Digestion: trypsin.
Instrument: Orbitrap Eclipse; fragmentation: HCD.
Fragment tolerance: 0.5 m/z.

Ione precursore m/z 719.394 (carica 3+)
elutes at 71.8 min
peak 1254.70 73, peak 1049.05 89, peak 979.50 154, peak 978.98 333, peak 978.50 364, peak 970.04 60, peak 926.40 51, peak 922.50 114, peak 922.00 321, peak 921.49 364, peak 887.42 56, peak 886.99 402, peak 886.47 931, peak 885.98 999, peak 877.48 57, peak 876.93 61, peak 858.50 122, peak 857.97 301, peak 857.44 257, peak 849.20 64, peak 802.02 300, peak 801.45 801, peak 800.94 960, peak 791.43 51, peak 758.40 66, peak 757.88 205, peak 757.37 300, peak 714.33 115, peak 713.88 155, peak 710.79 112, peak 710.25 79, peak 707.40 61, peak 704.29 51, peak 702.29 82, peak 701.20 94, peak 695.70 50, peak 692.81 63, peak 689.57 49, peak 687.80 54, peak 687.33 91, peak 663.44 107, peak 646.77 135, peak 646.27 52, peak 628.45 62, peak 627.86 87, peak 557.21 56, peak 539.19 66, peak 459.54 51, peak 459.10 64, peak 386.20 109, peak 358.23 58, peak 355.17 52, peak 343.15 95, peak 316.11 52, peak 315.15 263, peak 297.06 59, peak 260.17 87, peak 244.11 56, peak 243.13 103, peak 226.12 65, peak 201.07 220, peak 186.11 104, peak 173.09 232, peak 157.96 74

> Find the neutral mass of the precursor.
The m/z less the proton mass (1.00728), all multiplied by 3, is 2155.160 Da.

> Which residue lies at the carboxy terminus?
Residue: lysine (K).

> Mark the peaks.
173.09 -> a2, 201.07 -> b2, 243.13 -> y2-17, 260.17 -> y2, 297.06 -> b3-18, 315.15 -> b3, 358.23 -> a4, 386.20 -> b4, 539.19 -> b6-17, 627.86 -> y11^2, 663.44 -> y12^2, 714.33 -> y13^2, 757.37 -> y14^2, 800.94 -> y15^2, 857.97 -> y16^2, 885.98 -> y17^2, 921.49 -> y18^2, 978.50 -> y19^2, 1254.70 -> y11

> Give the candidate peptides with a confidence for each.
AENAGLSSTAGLLREQVAQLK
Estimated confidence: 99%

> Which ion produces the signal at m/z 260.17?
Peak m/z 260.17 -> y2: the last 2 residues (LK), charge 1+.

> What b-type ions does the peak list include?
b2, b3 and b4.

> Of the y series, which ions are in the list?
y2, y11, y12, y13, y14, y15, y16, y17, y18 and y19.